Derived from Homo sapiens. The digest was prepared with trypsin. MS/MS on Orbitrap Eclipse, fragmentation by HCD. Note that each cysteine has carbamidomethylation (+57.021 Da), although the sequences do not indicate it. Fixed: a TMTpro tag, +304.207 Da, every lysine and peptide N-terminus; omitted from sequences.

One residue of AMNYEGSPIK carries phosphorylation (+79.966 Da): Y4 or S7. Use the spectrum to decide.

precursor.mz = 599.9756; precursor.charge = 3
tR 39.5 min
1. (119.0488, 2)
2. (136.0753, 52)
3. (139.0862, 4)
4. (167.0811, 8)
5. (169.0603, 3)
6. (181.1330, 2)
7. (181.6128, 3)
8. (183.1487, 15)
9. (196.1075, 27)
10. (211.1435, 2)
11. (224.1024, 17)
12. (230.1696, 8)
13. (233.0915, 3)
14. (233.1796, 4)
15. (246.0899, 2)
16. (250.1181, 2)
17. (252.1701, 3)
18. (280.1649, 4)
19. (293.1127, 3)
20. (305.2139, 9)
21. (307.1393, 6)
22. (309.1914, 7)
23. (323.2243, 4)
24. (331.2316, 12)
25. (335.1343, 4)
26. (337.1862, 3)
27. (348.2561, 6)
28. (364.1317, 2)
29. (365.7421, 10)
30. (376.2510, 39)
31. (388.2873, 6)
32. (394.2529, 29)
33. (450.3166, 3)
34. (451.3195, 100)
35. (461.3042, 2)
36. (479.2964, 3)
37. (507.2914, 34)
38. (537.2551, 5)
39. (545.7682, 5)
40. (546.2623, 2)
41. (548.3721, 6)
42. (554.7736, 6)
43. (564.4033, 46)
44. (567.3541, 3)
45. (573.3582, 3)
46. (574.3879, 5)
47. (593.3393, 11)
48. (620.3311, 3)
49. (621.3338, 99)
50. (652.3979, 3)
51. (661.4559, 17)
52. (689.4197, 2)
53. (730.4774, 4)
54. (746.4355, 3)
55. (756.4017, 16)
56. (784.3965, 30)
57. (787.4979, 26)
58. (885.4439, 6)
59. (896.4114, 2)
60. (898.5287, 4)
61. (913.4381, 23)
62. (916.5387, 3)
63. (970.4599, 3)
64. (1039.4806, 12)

The fragment evidence, b4 at 784.3965, b5 at 913.4381 and b6 at 970.4599, agrees with S7 but not with Y4. The modification is located at S7, i.e. AMNYEGS(ph)PIK.

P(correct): 99%
Ions assigned: imm. Y (136.0753), int PI-CO (183.1487), int PI (211.1435), int MN (246.0899), int YE (293.1127), whole tag (305.2139), y3^2+ (331.2316), a1 (348.2561), y4-H3PO4^2+ (365.7421), b1 (376.2510), y5-H3PO4^2+ (394.2529), y1 (451.3195), a2 (479.2964), b2 (507.2914), y2 (564.4033), a3 (593.3393), b3 (621.3338), y3 (661.4559), y4-H3PO4 (730.4774), a4 (756.4017), b4 (784.3965), y5-H3PO4 (787.4979), a5 (885.4439), b5-NH3 (896.4114), b5 (913.4381), y6-H3PO4 (916.5387), b6 (970.4599), b7-H3PO4 (1039.4806)